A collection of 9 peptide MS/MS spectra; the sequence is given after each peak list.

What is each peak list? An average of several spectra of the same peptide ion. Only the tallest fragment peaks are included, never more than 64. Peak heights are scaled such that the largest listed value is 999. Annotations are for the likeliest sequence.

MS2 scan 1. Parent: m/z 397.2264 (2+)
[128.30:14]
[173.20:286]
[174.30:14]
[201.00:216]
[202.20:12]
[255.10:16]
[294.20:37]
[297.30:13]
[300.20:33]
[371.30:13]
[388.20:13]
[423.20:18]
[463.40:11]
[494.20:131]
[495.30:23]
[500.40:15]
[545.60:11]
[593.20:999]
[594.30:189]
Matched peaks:
294.20,y2 +FK
494.20,y4 +AE
593.20,y5 +V
201.00,b2 +SI
300.20,b3 +V
173.20,a2
495.30,y4 M+1
594.30,y5 M+1
Top candidate: SIVAEFK
Probability: 98%
Organism: Escherichia coli | Residues the ladder does not order: S1-I2, A4-E5, F6-K7

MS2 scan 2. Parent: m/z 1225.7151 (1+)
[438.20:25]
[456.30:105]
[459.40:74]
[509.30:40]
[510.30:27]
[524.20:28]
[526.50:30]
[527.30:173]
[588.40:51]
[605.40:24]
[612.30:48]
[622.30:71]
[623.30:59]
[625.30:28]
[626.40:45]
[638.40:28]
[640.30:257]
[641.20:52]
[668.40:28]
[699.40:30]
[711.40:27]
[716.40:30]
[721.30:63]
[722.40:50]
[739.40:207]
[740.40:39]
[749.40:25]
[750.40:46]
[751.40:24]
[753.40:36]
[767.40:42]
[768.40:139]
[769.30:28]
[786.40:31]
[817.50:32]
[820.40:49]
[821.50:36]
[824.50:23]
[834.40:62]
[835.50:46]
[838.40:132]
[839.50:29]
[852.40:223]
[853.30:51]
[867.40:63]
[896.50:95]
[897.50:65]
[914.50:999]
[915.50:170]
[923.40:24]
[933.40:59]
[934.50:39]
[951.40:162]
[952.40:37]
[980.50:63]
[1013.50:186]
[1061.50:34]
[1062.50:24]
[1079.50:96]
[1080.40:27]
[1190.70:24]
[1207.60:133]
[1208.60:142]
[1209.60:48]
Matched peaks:
914.50,y8
1013.50,y9 +V
838.40,b8
951.40,b9 +I
1079.50,b10 +Q
896.50,y8-H2O
739.40,a7
1207.60,precursor-H2O
1208.60,precursor-NH3
839.50,b8 M+1
897.50,y8-H2O M+1
915.50,y8 M+1
952.40,b9 M+1
1080.40,b10 M+1
Top candidate: VLVPTQEAIQK
Probability: 99%
Organism: Escherichia coli | Residues the ladder does not order: V1-L2, P4-A8

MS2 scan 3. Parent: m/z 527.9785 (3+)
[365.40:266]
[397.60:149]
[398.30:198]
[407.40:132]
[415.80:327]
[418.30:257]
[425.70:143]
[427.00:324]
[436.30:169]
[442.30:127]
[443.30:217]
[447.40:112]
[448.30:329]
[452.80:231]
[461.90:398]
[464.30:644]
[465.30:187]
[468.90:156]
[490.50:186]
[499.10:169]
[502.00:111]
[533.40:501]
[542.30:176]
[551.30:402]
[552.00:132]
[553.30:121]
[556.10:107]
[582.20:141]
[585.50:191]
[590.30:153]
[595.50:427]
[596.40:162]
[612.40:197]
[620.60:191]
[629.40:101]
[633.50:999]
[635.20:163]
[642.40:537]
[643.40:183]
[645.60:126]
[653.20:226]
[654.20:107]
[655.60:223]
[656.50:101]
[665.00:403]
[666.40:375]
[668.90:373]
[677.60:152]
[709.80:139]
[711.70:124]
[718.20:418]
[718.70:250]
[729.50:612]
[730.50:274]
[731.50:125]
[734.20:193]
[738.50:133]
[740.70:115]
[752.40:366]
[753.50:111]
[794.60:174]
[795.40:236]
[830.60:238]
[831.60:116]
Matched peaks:
585.50,y5
642.40,y6 +G
729.50,y7 +S
830.60,y8 +T
415.80,y8²⁺
551.30,y11²⁺ +GDV
629.40,y13²⁺ +GV
653.20,b7
752.40,b8 +V
612.40,b13²⁺
668.90,b14²⁺ +L
461.90,b10-H2O²⁺
718.70,b15²⁺ or y15-H2O²⁺
643.40,y6 M+1
654.20,b7 M+1
730.50,y7 M+1
753.50,b8 M+1
831.60,y8 M+1
Top candidate: QPVGVGDVTSGLLLVK
Probability: 90%
Organism: Escherichia coli | Residues the ladder does not order: Q1-V3, G4-V5, G6-D7, V15-K16

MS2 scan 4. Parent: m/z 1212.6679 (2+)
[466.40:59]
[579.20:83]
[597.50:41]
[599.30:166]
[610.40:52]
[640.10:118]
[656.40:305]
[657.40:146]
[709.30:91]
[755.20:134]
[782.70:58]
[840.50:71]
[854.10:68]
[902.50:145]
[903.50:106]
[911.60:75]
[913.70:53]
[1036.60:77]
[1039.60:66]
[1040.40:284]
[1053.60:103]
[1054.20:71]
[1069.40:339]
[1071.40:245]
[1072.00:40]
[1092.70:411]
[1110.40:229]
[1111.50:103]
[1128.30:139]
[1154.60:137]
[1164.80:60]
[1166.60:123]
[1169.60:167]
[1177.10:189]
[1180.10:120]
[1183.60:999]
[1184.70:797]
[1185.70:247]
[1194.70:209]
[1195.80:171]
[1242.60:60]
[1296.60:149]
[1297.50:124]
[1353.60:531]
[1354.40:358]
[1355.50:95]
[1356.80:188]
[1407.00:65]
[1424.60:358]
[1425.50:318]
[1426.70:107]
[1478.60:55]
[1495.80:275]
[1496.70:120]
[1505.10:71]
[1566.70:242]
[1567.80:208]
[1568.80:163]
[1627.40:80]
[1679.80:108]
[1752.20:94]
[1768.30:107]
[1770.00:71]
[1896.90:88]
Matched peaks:
656.40,y5
755.20,y6 +V
902.50,y7 +F
1183.60,y10 +PAL
1296.60,y11 +L
1353.60,y12 +G
1424.60,y13 +A
1495.80,y14 +A
1566.70,y15 +A
1679.80,y16 +I
1071.40,b12
1128.30,b13 +G
1069.40,y9-NH3
1166.60,y10-NH3
1478.60,y14-NH3
1039.60,y20-H2O²⁺
1053.60,b12-H2O
1110.40,b13-H2O
657.40,y5 M+1
903.50,y7 M+1
1111.50,b13-H2O M+1
1184.70,y10 M+1
1297.50,y11 M+1
1354.40,y12 M+1
1425.50,y13 M+1
1496.70,y14 M+1
1567.80,y15 M+1
Top candidate: SGALTVSEIAAAGLPALFVPFQHK
Probability: 90%
Organism: Escherichia coli | Residues the ladder does not order: S1-E8, P15-L17, P20-K24

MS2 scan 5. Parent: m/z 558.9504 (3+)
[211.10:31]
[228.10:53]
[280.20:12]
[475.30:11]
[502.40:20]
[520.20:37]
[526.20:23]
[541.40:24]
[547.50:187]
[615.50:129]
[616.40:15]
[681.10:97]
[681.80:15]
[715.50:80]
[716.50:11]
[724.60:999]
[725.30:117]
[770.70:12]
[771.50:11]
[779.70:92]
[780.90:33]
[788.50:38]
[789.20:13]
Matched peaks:
615.50,y11²⁺
681.10,y12²⁺ +M
724.60,y13²⁺ +S
788.50,y14²⁺ +Q
228.10,b2 +VQ
211.10,b2-NH3
779.70,y14-H2O²⁺ or y14-NH3²⁺
Top candidate: VQSMPEINDADKTVK
Probability: 99%
Organism: Escherichia coli | Residues the ladder does not order: P5-K15

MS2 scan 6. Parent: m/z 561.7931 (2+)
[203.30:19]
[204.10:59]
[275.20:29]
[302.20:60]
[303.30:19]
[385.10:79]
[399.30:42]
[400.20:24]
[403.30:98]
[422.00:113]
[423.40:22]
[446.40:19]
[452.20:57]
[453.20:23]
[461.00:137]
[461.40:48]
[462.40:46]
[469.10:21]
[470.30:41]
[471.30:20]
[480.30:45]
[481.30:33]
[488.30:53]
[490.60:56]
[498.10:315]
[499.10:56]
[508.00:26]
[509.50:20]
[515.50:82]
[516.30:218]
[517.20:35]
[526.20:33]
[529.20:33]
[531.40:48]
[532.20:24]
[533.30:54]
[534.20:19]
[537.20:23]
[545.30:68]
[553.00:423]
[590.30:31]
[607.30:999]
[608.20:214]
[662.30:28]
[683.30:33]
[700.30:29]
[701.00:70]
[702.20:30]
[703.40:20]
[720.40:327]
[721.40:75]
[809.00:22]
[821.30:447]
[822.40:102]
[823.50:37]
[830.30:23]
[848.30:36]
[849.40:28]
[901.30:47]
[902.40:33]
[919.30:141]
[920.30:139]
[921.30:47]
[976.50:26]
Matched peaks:
204.10,y2 +GK
275.20,y3 +A
422.00,y4 +F
607.30,y6 +GQ
720.40,y7 +L
821.30,y8 +T
461.00,y9²⁺ +V
302.20,b3 +SDV
403.30,b4 +T
516.30,b5 +L
848.30,b8 +GQF
919.30,b9 +A
976.50,b10 +G
533.30,y5-NH3
590.30,y6-NH3
385.10,b4-H2O
498.10,b5-H2O
683.30,b7-H2O
830.30,b8-H2O
553.00,precursor-H2O²⁺
499.10,b5-H2O M+1
517.20,b5 M+1
534.20,y5-NH3 M+1
608.20,y6 M+1
721.40,y7 M+1
822.40,y8 M+1
Top candidate: SDVTLGQFAGK
Probability: 99%
Organism: Escherichia coli | Residues the ladder does not order: S1-D2, G6-Q7

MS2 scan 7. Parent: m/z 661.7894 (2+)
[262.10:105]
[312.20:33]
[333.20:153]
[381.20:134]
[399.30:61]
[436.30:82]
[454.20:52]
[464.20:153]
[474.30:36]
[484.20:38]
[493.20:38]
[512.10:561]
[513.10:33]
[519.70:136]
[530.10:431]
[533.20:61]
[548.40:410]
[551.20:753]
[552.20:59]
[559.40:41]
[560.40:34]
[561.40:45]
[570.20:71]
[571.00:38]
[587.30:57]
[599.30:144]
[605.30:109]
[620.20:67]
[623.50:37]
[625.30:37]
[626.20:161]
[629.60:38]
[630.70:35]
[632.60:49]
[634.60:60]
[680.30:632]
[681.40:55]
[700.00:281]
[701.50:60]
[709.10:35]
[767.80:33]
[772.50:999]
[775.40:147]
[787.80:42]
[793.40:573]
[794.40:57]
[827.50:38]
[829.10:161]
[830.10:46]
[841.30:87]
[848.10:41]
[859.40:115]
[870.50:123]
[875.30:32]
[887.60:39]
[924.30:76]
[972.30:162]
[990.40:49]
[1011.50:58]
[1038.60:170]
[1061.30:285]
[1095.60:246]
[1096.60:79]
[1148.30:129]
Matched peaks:
262.10,y2 +SR
333.20,y3 +A
464.20,y4 +M
551.20,y5 +S
680.30,y6 +E
793.40,y7 +L
1011.50,y9 +SM
312.20,b3 +Q(pyro)AE
530.10,b5 +SM
859.40,b8 +LES
990.40,b9 +M
1061.30,b10 +A
1148.30,b11 +S
533.20,y5-H2O
775.40,y7-H2O
381.20,b4-H2O
512.10,b5-H2O
625.30,b6-H2O
626.20,b6-NH3
841.30,b8-H2O
972.30,b9-H2O
552.20,y5 M+1
681.40,y6 M+1
794.40,y7 M+1
Top candidate: Q(pyro)AESMLESMASR
Probability: 99%
Organism: Escherichia coli | Residues the ladder does not order: Q1-E3, S4-M5

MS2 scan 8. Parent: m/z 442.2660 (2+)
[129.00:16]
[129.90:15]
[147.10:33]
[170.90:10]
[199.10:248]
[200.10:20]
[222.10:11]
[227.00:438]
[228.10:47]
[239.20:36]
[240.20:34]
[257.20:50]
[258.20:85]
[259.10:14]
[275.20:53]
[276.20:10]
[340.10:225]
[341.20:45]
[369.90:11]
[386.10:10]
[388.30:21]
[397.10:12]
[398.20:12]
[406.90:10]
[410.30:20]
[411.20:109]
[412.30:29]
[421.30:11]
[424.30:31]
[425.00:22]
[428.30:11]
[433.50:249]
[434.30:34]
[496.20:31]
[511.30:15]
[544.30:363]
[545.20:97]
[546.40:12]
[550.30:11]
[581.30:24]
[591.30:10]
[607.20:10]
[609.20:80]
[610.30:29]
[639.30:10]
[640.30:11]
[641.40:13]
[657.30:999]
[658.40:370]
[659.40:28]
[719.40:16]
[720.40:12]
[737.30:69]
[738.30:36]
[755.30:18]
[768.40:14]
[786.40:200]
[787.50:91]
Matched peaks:
147.10,y1 +K
275.20,y2 +Q
388.30,y3 +I
544.30,y5 +VG
657.30,y6 +L
786.40,y7 +E
227.00,b2 +PE
340.10,b3 +L
496.20,b5 +VG
609.20,b6 +I
737.30,b7 +Q
199.10,a2
411.20,a4
581.30,a6
433.50,precursor-H2O²⁺
545.20,y5 M+1
610.30,b6 M+1
658.40,y6 M+1
738.30,b7 M+1
787.50,y7 M+1
Top candidate: PELVGIQK
Probability: 99%
Organism: Escherichia coli | Residues the ladder does not order: V4-G5

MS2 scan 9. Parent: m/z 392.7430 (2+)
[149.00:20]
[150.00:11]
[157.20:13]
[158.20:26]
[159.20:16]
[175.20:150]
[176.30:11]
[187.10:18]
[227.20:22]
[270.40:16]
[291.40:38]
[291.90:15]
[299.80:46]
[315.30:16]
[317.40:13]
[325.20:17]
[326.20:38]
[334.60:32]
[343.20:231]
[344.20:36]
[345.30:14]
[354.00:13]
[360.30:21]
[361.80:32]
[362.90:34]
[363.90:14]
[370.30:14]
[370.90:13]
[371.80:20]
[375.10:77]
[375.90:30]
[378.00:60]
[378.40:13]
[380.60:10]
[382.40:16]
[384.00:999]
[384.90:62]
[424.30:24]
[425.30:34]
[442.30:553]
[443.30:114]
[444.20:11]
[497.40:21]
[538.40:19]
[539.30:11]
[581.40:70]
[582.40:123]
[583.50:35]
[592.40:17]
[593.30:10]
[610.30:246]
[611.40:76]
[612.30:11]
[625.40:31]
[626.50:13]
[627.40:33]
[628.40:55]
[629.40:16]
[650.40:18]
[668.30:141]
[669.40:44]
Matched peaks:
175.20,y1 +R
442.30,y4 +PGL
299.80,y5²⁺ +R
343.20,b3 +VSR
497.40,b5 +PG
610.30,b6 +L
424.30,y4-H2O
425.30,y4-NH3
581.40,y5-NH3
668.30,y6-NH3
326.20,b3-NH3
582.40,a6
384.00,precursor-H2O²⁺
443.30,y4 M+1
611.40,b6 M+1
669.40,y6-NH3 M+1
Top candidate: VSRPGLR
Probability: 98%
Organism: Escherichia coli | Residues the ladder does not order: V1-S2, P4-G5

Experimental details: Biological source: Escherichia coli. The fragmentation method was CID. MS2 resolution: low (0.5 m/z tolerance).